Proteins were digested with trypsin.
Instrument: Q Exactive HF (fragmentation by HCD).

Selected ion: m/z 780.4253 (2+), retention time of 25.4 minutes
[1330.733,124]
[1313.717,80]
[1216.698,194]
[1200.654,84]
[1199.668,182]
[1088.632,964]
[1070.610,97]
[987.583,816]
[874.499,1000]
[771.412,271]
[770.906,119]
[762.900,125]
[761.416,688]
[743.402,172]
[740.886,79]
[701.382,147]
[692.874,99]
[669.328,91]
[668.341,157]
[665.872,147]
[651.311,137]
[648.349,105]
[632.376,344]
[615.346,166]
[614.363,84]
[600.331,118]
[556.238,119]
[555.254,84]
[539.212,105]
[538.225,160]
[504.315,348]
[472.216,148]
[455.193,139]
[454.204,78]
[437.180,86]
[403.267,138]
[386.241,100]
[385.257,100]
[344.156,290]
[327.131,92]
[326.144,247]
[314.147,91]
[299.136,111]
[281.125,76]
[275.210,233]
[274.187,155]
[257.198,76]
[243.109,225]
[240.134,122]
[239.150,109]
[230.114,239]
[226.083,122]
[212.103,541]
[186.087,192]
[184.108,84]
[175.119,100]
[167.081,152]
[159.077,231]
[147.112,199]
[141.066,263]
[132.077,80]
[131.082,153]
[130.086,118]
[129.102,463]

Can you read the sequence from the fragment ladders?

Converting the precursor at m/z 780.4253 (2+) to neutral mass gives 1558.836 Da.

y ladder, starting at 19.018 for water plus a proton, read from the C-terminus:
y1 147.112: +128.094 = K
y2 275.210: +128.098 = K
y3 403.267: +128.057 = Q
y4 504.315: +101.048 = T
y5 632.376: +128.061 = Q
y6 761.416: +129.040 = E
y7 874.499: +113.083 = L/I
y8 987.583: +113.084 = L/I
y9 1088.632: +101.049 = T
y10 1216.698: +128.066 = Q
y11 1330.733: +114.035 = N
End of the y ladder to MH+: 229.11 = possibly Q + T (order not shown)

b series from the N-terminal end, starting value H+ (1.007):
b2 159.077: +158.070 = possibly A + S, or G + T (order not shown)
b3 230.114: +71.037 = A
b4 344.156: +114.042 = N
b5 472.216: +128.060 = Q

Putting the steps together: <gap 158.070>ANQTLLEQTQKK. This is not a full sequence. L = Leu or Ile.

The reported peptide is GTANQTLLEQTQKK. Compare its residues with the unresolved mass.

158.070 = GT (calculated 158.069)
Its calculated mass is 1558.831 Da, and the precursor gives 1558.836.

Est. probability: 99%
Ion assignments: 129.102 -> y1-H2O, 130.086 -> y1-NH3, 131.082 -> a2, 141.066 -> b2-H2O, 147.112 -> y1, 159.077 -> b2, 186.087 -> int AN, 212.103 -> b3-H2O, 230.114 -> b3, 243.109 -> int NQ, 257.198 -> y2-H2O, 275.210 -> y2, 314.147 -> int ANQ, 326.144 -> b4-H2O, 327.131 -> b4-NH3, 344.156 -> b4, 385.257 -> y3-H2O, 386.241 -> y3-NH3, 403.267 -> y3, 454.204 -> b5-H2O, 455.193 -> b5-NH3, 472.216 -> b5, 504.315 -> y4, 555.254 -> b6-H2O, 556.238 -> b6-NH3, 600.331 -> y10-NH3++, 614.363 -> y5-H2O, 615.346 -> y5-NH3, 632.376 -> y5, 665.872 -> y11++, 668.341 -> b7-H2O, 669.328 -> b7-NH3, 692.874 -> y12-NH3++, 701.382 -> y12++, 743.402 -> y6-H2O, 761.416 -> y6, 771.412 -> precursor-H2O++, 874.499 -> y7, 987.583 -> y8, 1070.610 -> y9-H2O, 1088.632 -> y9, 1199.668 -> y10-NH3, 1216.698 -> y10, 1313.717 -> y11-NH3, 1330.733 -> y11